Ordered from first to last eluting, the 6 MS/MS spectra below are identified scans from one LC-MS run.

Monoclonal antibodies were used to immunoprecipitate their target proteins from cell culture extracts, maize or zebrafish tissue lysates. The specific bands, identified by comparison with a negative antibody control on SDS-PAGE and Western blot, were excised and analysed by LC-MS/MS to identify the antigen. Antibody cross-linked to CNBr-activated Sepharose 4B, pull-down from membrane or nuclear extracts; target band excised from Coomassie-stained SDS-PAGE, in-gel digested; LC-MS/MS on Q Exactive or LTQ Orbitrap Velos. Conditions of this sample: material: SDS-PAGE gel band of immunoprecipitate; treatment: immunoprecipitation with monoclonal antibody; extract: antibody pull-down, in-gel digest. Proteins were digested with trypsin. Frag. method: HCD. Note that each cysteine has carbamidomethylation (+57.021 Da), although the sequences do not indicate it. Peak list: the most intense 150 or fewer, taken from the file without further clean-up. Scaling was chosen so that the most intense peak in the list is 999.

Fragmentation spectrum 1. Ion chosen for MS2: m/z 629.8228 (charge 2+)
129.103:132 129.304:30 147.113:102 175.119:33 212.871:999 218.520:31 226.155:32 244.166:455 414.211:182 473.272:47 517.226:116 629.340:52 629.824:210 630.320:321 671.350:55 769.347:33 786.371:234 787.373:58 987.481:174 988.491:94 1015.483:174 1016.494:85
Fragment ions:
- y1 +K, 147.11
- y2 +P, 244.17
- y4 +TQ, 473.27
- b4, 414.21
- b7 +GSL, 671.35
- b8 +D, 786.37
- b10 +TQ, 1015.48
- y1-H2O, 129.10
- y2-H2O, 226.16
- b8-NH3, 769.35
- a10, 987.48
- prec²⁺, 629.82
- prec²⁺ iso1, 630.32
- b8 iso1, 787.37
- a10 iso1, 988.49
- b10 iso1, 1016.49
Suggested sequence: RAADGSLDTQPK
Confidence: probable, 90%
Modifications: none
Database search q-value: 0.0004
Protein's organism: Homo sapiens

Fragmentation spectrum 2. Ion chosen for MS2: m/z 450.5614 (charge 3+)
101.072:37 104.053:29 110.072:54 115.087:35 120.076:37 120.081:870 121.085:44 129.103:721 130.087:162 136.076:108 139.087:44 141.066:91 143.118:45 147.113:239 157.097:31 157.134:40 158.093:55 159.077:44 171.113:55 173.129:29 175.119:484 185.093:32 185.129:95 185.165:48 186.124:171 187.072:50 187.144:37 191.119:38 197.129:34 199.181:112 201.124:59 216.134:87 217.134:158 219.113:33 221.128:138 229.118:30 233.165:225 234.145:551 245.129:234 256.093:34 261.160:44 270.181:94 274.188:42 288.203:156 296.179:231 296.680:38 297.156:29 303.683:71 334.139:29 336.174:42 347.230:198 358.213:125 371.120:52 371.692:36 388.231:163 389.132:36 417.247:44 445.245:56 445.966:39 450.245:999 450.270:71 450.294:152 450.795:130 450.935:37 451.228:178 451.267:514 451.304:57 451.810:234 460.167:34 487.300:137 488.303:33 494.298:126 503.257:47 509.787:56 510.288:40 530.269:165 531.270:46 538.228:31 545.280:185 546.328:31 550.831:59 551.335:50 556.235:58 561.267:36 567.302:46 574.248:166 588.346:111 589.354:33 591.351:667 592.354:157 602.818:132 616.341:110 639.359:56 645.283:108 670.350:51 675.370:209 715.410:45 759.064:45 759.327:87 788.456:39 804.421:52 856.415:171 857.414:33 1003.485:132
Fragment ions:
- y1 +K, 147.11
- y2 +S, 234.15
- y3 +L, 347.23
- y4 +F, 494.30
- y5 +P, 591.35
- y5²⁺, 296.18
- b2 +GK, 186.12
- b6, 574.25
- b7 +A, 645.28
- b8 +N, 759.33
- y1-H2O, 129.10
- y1-NH3, 130.09
- y2-H2O, 216.13
- b3-H2O, 297.16
- b6-H2O, 556.24
- internal-PFL, 358.21
- internal-EGSD, 389.13
- internal-PFLS, 445.25
- immonium F, 120.08
- immonium F iso1, 121.09
- y5²⁺ iso1, 296.68
- y5 iso1, 592.35
Suggested sequence: GKEGSDANPFLSK
Confidence: confident, 99%
Modifications: none
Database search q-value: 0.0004
Protein's organism: Homo sapiens

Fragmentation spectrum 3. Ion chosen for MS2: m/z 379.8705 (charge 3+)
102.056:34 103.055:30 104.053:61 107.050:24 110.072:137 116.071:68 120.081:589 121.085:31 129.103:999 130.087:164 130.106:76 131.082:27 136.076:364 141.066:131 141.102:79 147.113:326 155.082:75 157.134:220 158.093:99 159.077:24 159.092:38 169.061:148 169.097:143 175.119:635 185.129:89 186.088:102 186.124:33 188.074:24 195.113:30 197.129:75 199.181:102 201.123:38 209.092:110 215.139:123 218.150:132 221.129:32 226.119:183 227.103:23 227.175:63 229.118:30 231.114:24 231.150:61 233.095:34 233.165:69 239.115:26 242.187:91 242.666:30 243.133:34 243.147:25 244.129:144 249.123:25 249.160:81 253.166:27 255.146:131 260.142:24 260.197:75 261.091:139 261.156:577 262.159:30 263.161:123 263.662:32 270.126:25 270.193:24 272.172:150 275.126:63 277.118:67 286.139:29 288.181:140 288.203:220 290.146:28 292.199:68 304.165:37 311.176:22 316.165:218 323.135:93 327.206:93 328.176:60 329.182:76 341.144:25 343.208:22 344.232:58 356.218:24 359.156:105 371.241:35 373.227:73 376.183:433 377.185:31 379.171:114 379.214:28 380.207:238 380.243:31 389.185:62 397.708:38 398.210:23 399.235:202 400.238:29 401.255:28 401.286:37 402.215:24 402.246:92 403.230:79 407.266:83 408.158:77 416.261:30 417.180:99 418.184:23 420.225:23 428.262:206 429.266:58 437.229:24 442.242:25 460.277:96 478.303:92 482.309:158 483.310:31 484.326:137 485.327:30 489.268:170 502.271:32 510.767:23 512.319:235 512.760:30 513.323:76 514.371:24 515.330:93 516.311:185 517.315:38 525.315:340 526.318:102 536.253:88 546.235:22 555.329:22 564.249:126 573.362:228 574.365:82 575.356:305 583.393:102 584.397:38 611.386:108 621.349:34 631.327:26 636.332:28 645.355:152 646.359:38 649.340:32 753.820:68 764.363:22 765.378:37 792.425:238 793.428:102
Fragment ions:
- y1 +K, 147.11
- y2 +N, 261.16
- y2²⁺, 131.08
- y3 +D, 376.18
- y4 +I, 489.27
- y5 +F, 636.33
- y6 +E, 765.38
- y8²⁺ +KM, 512.76
- b2 +IK, 242.19
- b3 +M, 373.23
- b4 +E, 502.27
- b5 +F, 649.34
- y1-H2O, 129.10
- y1-NH3, 130.09
- y2-H2O, 243.15
- y2-NH3, 244.13
- y3-NH3, 359.16
- b5-H2O, 631.33
- b5-H2O²⁺, 316.17
- internal-KME, 389.19
- internal-MEF, 408.16
- internal-KMEF, 536.25
- immonium E, 102.06
- immonium M, 104.05
- immonium F, 120.08
- immonium F iso1, 121.09
- y1-H2O iso1, 130.11
- y2 iso1, 262.16
- y3 iso1, 377.19
Suggested sequence: IKMEFIDNK
Confidence: confident, 99%
Modifications: none
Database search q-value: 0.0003
Probably mixed in: ASGKFELLDR/3 at m/z 379.21, with b2 159.08, y1 175.12, y2 290.15, y3 403.23, y4 516.31, y5 645.36, y6 792.43

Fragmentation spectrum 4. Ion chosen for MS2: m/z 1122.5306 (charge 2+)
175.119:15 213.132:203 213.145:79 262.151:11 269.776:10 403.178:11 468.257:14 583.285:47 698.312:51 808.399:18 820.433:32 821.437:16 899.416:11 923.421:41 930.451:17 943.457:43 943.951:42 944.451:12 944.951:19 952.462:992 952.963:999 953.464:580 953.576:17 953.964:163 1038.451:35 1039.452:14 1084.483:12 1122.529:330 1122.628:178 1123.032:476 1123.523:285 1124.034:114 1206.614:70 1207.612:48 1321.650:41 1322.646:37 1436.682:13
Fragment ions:
- y1 +R, 175.12
- y2 +S, 262.15
- y7, 820.43
- y11, 1206.61
- y12 +D, 1321.65
- y17²⁺, 952.46
- b8, 808.40
- b9 +D, 923.42
- b10 +D, 1038.45
- y17-H2O²⁺, 943.46
- prec²⁺, 1122.53
- internal-DPRV, 468.26
- internal-PRVDD, 583.29
- internal-PRVDDD, 698.31
- y7 iso1, 821.44
- y17-H2O²⁺ iso1, 943.95
- y17-H2O²⁺ iso2, 944.45
- y17-H2O²⁺ iso3, 944.95
- y17²⁺ iso1, 952.96
- y17²⁺ iso2, 953.46
- y17²⁺ iso3, 953.96
- b10 iso1, 1039.45
- prec²⁺ iso1, 1123.03
- y11 iso1, 1207.61
- y12 iso1, 1322.65
Suggested sequence: GAPDPRVDDDSLGEFPVTNSR
Confidence: probable, 90%
Modifications: none
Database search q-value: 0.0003
Protein's organism: Homo sapiens

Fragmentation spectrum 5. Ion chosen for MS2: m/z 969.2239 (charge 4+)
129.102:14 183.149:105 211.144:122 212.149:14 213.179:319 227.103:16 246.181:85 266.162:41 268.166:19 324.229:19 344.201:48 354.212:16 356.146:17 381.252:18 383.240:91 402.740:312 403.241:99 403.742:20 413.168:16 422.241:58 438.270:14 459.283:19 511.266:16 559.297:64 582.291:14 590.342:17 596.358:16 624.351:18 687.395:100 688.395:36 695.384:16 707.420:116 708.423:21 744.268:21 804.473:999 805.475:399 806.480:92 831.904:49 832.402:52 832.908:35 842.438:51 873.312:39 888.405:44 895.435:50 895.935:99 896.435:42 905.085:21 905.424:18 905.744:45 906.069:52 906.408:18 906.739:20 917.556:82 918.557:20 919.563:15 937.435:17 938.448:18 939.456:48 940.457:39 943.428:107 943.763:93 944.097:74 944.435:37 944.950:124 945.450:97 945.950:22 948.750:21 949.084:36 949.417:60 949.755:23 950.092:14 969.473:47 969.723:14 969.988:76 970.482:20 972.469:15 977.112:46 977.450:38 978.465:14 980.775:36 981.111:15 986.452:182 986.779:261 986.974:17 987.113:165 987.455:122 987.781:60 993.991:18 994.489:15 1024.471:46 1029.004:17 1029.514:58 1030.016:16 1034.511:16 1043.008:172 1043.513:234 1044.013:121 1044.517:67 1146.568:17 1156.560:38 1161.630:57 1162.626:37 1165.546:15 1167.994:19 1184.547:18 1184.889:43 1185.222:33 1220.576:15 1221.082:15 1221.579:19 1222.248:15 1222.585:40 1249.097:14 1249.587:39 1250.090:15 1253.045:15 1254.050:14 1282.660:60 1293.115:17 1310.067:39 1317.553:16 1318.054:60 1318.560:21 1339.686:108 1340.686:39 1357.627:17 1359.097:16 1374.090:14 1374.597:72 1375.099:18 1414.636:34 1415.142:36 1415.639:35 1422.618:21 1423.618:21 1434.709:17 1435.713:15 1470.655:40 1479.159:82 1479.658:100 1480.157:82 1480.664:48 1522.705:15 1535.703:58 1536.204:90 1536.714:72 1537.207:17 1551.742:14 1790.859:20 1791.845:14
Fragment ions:
- y2 +KV, 246.18
- y3 +H, 383.24
- y6 +PQV, 707.42
- y6²⁺, 354.21
- y7 +P, 804.47
- y7²⁺, 402.74
- y8 +L, 917.56
- y8²⁺, 459.28
- y10 +DE, 1161.63
- y13 +GSE, 1434.71
- y16²⁺ +PEE, 895.44
- b2 +LP, 211.14
- b3 +L, 324.23
- b4 +G, 381.25
- b5 +G, 438.27
- b6 +W, 624.35
- b7 +A, 695.38
- b9 +ED, 939.46
- b16²⁺, 831.90
- b18²⁺ +PE, 944.95
- b20²⁺ +PV, 1043.01
- b23²⁺ +PEE, 1220.58
- b24²⁺ +G, 1249.10
- b26³⁺ +SE, 905.09
- b27²⁺ +D, 1414.64
- b27³⁺, 943.43
- b28²⁺ +E, 1479.16
- b28³⁺, 986.45
- b29²⁺ +L, 1535.70
- b28-NH3²⁺, 1470.66
- a2, 183.15
- a6, 596.36
- internal-PE, 227.10
- internal-HK, 266.16
- internal-PLG, 268.17
- internal-PEE, 356.15
- internal-PEEG, 413.17
- internal-PPQV, 422.24
- internal-PLGGW, 511.27
- internal-PPQVH, 559.30
- internal-PQVHK, 590.34
- internal-PPQVHK, 687.40
- b2 iso1, 212.15
- y7²⁺ iso1, 403.24
- y7²⁺ iso2, 403.74
- internal-PPQVHK iso1, 688.40
- y6 iso1, 708.42
- y7 iso1, 805.48
- y7 iso2, 806.48
- b16²⁺ iso1, 832.40
- b16²⁺ iso2, 832.91
- y16²⁺ iso1, 895.94
- y16²⁺ iso2, 896.44
- b26³⁺ iso1, 905.42
- y8 iso1, 918.56
- y8 iso2, 919.56
- b9 iso1, 940.46
- b27³⁺ iso1, 943.76
- b27³⁺ iso2, 944.10
- b27³⁺ iso3, 944.44
- b18²⁺ iso1, 945.45
- b18²⁺ iso2, 945.95
- b28³⁺ iso1, 986.78
- b28³⁺ iso2, 987.11
- b28³⁺ iso3, 987.46
- b20²⁺ iso1, 1043.51
- b20²⁺ iso2, 1044.01
- b20²⁺ iso3, 1044.52
- y10 iso1, 1162.63
- b23²⁺ iso1, 1221.08
- b23²⁺ iso2, 1221.58
- b27²⁺ iso1, 1415.14
- b27²⁺ iso2, 1415.64
- y13 iso1, 1435.71
- b28²⁺ iso1, 1479.66
- b28²⁺ iso2, 1480.16
- b28²⁺ iso3, 1480.66
- b29²⁺ iso1, 1536.20
- b29²⁺ iso2, 1536.71
- b29²⁺ iso3, 1537.21
Suggested sequence: LPLGGWAEDGQSASRHPEPVPEEGSEDELPPQVHKV
Confidence: confident, 99%
Modifications: none
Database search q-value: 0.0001
Protein's organism: Homo sapiens

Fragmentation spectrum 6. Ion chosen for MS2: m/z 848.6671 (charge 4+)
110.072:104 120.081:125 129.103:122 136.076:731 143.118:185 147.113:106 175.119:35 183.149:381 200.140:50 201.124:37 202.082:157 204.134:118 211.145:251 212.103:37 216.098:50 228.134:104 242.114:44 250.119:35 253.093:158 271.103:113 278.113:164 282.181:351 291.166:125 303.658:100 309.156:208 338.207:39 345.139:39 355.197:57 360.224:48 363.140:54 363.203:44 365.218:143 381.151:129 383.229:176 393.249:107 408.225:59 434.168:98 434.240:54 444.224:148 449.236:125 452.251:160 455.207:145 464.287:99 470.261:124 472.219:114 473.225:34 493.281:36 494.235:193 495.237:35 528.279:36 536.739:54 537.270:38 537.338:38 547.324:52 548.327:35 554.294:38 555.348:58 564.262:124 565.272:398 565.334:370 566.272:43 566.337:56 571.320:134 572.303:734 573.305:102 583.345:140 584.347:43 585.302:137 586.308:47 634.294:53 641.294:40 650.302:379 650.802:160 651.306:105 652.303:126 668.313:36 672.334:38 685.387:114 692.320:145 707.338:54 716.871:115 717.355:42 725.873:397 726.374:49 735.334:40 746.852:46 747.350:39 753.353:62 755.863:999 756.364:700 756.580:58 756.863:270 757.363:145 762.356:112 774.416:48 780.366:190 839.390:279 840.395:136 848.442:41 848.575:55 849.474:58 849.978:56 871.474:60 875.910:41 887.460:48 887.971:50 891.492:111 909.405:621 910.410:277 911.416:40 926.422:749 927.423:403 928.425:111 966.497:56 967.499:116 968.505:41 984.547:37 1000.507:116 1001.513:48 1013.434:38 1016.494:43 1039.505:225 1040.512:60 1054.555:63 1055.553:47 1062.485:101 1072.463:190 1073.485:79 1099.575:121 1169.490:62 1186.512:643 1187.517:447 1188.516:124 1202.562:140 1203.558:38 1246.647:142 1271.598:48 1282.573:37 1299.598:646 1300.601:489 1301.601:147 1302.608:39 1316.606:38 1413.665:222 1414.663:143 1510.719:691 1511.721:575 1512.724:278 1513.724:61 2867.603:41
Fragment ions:
- y1 +K, 147.11
- y2 +G, 204.13
- y3 +S, 291.17
- y5 +SA, 449.24
- y6 +D, 564.26
- y7 +Q, 692.32
- y8 +F, 839.39
- y9 +S, 926.42
- y10 +L, 1039.51
- y11 +Y, 1202.56
- y12 +N, 1316.61
- y13 +P, 1413.67
- y13²⁺, 707.34
- y14 +P, 1510.72
- y14²⁺, 755.86
- b2 +HD, 253.09
- b3 +Q, 381.15
- b4 +I, 494.24
- b5 +A, 565.27
- b6 +S, 652.30
- b7 +Q, 780.37
- b8 +E, 909.41
- b8²⁺, 455.21
- b9 +Y, 1072.46
- b9²⁺, 536.74
- b10 +N, 1186.51
- b11 +I, 1299.60
- b11²⁺, 650.30
- y1-H2O, 129.10
- b3-H2O, 363.14
- b6-H2O, 634.29
- b7-H2O, 762.36
- b10-NH3, 1169.49
- b11-NH3, 1282.57
- b11-H2O²⁺, 641.29
- b13-NH3²⁺, 746.85
- a11, 1271.60
- internal-IP-CO, 183.15
- internal-NI-CO, 200.14
- internal-SL, 201.12
- internal-IP, 211.15
- internal-PN, 212.10
- internal-SQ, 216.10
- internal-NI, 228.13
- internal-YN-CO, 250.12
- internal-YN, 278.11
- internal-PIA, 282.18
- internal-PPN, 309.16
- internal-SQE, 345.14
- internal-PIAT, 383.23
- internal-PIATS, 470.26
- internal-PPNY, 472.22
- internal-PIATSL, 583.35
- internal-PPNYL, 585.30
- internal-PPNYLS, 672.33
- immonium H, 110.07
- immonium F, 120.08
- immonium Y, 136.08
- internal-PPNY iso1, 473.23
- b4 iso1, 495.24
- b5 iso1, 566.27
- internal-PIATSL iso1, 584.35
- internal-PPNYL iso1, 586.31
- b11²⁺ iso1, 650.80
- b11²⁺ iso2, 651.31
- b13-NH3²⁺ iso1, 747.35
- y14²⁺ iso1, 756.36
- y14²⁺ iso2, 756.86
- y14²⁺ iso3, 757.36
- y8 iso1, 840.40
- b8 iso1, 910.41
- b8 iso2, 911.42
- y9 iso1, 927.42
- y9 iso2, 928.43
- y10 iso1, 1040.51
- b10 iso1, 1187.52
- b10 iso2, 1188.52
- y11 iso1, 1203.56
- b11 iso1, 1300.60
- b11 iso2, 1301.60
- b11 iso3, 1302.61
- y13 iso1, 1414.66
- y14 iso1, 1511.72
- y14 iso2, 1512.72
- y14 iso3, 1513.72
Suggested sequence: HDQIASQEYNIPIATSLPPNYLSFQDSASGK
Confidence: confident, 99%
Modifications: none
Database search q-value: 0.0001
Protein's organism: Homo sapiens